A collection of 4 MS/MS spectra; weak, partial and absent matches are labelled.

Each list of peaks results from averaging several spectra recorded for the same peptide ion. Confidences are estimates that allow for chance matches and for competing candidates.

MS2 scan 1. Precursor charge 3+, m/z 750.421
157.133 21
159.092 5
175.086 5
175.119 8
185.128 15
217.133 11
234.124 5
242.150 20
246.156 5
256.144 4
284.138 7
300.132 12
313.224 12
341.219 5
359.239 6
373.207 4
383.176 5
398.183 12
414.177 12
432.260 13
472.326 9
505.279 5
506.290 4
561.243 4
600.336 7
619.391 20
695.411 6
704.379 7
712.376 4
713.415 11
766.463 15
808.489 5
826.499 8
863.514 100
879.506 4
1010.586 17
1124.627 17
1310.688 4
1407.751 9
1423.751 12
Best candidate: ALGVTTGILPW[Oxidation]NFPFFLIAR (prob. 0.70); or ALGVTTGILP[Oxidation]WNFPFFLIAR (prob. 0.30)
Ions assigned under the best match: 157.133: a2 | 159.092: W immonium | 175.119: y1 | 185.128: b2 | 242.150: b3 | 246.156: y2 | 300.132: internal-PW[Oxidation] | 313.224: a4 | 341.219: b4 | 359.239: y3 | 373.207: internal-TTGI | 414.177: internal-PW[Oxidation]N | 432.260: y7++ | 472.326: y4 | 505.279: internal-PFFL | 561.243: internal-PW[Oxidation]NF | 600.336: b7 | 619.391: y5 | 695.411: b8-H2O | 712.376: y11++ | 713.415: b8 | 766.463: y6 | 808.489: b9-H2O | 826.499: b9 | 863.514: y7 | 1010.586: y8 | 1124.627: y9 | 1423.751: y11

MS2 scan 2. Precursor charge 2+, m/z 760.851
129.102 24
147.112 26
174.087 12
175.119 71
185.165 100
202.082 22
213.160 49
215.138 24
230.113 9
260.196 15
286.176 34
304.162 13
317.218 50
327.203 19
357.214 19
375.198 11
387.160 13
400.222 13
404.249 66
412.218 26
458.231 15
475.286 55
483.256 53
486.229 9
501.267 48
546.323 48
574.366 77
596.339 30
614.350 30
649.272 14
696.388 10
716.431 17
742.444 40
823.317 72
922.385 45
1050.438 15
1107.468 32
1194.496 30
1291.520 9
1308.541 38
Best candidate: VINSGQVC[Propionamide]NC[Carbamidomethyl]AER (prob. 0.99)
Calculated mass: 1519.6871 Da
Bonds covered: 10 of 12
Order not fixed by the main ion series: V1-I2, N9-C10
Ions assigned: 175.119: y1 | 185.165: a2 | 213.160: b2 | 304.162: y2 | 327.203: b3 | 375.198: y3 | 387.160: internal-NSGQ | 649.272: y5 | 823.317: y6 | 922.385: y7 | 1050.438: y8 | 1107.468: y9 | 1194.496: y10 | 1291.520: y11-NH3 | 1308.541: y11

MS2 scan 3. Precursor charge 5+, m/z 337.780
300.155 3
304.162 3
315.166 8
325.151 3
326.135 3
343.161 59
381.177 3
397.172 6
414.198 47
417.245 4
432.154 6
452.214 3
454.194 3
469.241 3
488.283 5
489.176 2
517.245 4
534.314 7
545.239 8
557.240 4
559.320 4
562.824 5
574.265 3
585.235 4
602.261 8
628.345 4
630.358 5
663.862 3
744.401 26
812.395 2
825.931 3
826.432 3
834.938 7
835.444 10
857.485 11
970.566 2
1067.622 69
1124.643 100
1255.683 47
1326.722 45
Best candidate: NDIAMGP[Oxidation]LINAAALER (prob. 0.60); or NDIAM[Oxidation]GPLINAAALER (prob. 0.35)
Ions assigned under the best match: 300.155: internal-DIA | 304.162: y2 | 315.166: a3 | 325.151: b3-H2O | 326.135: b3-NH3 | 343.161: b3 | 397.172: b4-NH3 | 414.198: b4 | 417.245: y3 | 488.283: y4 | 517.245: a5 | 545.239: b5 | 559.320: y5 | 574.265: a6 | 585.235: b6-NH3 | 602.261: b6 | 630.358: y6 | 744.401: y7 | 857.485: y8 | 970.566: y9

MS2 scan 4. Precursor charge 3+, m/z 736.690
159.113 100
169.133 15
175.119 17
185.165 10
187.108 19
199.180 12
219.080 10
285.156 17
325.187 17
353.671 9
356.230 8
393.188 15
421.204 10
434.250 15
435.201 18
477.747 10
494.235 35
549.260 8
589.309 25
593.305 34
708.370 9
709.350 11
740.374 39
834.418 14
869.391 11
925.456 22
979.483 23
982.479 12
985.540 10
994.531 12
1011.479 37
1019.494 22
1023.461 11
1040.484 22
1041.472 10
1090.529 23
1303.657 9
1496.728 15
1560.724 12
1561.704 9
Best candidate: SVPVQHPM[Oxidation]YIDGQFVTW[Dioxidation]R (prob. 0.90)
Calculated mass: 2207.0470 Da
Bonds covered: 9 of 17
Order not fixed by the main ion series: S1-V2, P3-H6, P7-I10, G12-Q13
Ions assigned: 159.113: a2 | 175.119: y1 | 187.108: b2 | 325.187: internal-PVQ | 393.188: y2 | 494.235: y3 | 593.305: y4 | 740.374: y5 | 925.456: y7 | 979.483: y16-CH4SO++ | 1011.479: y16++ | 1023.461: y8-NH3 | 1040.484: y8 | 1041.472: y8 iso1 | 1496.728: y12-CH4SO | 1560.724: y12 | 1561.704: y12 iso1

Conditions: Taxonomy: Escherichia coli. These are HCD spectra.